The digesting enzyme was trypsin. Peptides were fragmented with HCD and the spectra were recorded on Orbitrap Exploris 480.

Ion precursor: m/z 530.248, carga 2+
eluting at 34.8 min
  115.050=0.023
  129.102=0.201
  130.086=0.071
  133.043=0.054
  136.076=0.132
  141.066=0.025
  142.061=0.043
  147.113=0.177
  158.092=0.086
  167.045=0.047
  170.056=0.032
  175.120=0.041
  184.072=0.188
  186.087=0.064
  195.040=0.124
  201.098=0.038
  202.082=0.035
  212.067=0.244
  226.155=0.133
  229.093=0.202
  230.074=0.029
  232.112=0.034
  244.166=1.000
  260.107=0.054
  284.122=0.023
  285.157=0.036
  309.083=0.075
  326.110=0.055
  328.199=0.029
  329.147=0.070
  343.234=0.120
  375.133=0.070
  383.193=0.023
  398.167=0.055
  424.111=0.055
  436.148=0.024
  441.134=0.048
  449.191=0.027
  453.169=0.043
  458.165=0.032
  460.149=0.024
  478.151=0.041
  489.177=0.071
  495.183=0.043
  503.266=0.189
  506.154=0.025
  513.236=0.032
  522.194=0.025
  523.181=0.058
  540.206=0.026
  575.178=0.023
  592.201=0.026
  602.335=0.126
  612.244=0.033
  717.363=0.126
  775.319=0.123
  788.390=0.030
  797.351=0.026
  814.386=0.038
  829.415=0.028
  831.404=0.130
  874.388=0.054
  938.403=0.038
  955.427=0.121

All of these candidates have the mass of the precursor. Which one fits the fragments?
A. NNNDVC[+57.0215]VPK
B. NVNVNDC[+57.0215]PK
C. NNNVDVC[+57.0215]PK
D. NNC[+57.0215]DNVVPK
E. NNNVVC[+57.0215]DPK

Answer: A (NNNDVC[+57.0215]VPK). How many b and y ions match? 9 for A, 2 for B, 6 for C, 5 for D and 5 for E.

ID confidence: 0.99
Peaks accounted for:
129.102: y1-18
130.086: y1-17
133.043: imm(C(cam))
147.113: y1
201.098: a2
212.067: b2-17
226.155: y2-18
229.093: b2
232.112: VC[+57.0215]-28 internal
244.166: y2
260.107: VC[+57.0215] internal
326.110: b3-17
329.147: NDV internal
343.234: y3
375.133: DVC[+57.0215] internal
441.134: b4-17
458.165: b4
489.177: NDVC[+57.0215] internal
503.266: y4
540.206: b5-17
602.335: y5
717.363: y6
831.404: y7
Another precursor seems to contribute: NAVYYC[+57.0215]NR (2+, m/z 530.24): y1 175.120, b2 186.087, b3 285.157, y3 449.191, y5 775.319, y6 874.388